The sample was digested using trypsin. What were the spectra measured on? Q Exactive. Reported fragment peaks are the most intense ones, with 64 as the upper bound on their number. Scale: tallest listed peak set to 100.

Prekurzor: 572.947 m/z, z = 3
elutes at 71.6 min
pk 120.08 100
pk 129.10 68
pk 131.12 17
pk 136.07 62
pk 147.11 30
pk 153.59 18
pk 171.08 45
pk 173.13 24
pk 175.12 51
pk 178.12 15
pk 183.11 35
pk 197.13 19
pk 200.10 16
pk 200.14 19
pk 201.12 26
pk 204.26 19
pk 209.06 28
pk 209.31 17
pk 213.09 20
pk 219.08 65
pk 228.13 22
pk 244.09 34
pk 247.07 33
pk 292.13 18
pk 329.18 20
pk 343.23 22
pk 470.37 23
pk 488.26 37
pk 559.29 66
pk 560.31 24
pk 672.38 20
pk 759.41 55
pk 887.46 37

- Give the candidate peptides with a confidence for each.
  DMLQDQVQSLAQQGR
Conf.: 0.99

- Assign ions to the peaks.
  y1 +R 175.12, y4 +QQG 488.26, y5 +A 559.29, y6 +L 672.38, y7 +S 759.41, y8 +Q 887.46, b2 +DM 247.07, a2 219.08

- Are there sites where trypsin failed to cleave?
  Missed sites: 0.

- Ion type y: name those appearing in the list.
  y1, y4, y5, y6, y7 and y8.